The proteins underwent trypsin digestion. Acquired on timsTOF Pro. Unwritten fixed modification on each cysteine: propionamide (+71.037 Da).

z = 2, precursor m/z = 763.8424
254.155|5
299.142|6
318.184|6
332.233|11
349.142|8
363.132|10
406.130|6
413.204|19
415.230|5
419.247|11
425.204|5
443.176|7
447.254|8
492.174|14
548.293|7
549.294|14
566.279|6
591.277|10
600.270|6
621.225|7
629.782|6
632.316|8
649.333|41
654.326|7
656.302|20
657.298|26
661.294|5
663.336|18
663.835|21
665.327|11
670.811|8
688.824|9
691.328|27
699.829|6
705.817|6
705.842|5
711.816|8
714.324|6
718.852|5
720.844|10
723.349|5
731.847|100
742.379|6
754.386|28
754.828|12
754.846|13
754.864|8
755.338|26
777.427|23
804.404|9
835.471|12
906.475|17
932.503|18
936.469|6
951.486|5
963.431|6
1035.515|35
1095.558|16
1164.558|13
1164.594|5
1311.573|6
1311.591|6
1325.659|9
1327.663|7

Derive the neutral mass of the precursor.
By the relation M = (m/z − 1.00728) × 2, M is 1525.670 Da.

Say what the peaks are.
mz,ion
419.247,y3+ +MIR
548.293,y4+ +E
649.333,y5+ +T
777.427,y6+ +K
906.475,y7+ +E
1035.515,y8+ +E
1164.558,y9+ +E
1311.591,y10+ +M[Oxidation]
656.302,y10++
363.132,b3+ +SQM[Oxidation]
492.174,b4+ +E
621.225,b5+ +E
632.316,y5-NH3+
711.816,y11-NH3++
731.847,parent-CH4SO++
754.846,parent-H2O++
755.338,parent-NH3++
406.130,int(M[Oxidation]EE)

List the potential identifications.
SQM[Oxidation]EEEKTEMIR
Est. probability: 99%
Close rivals: -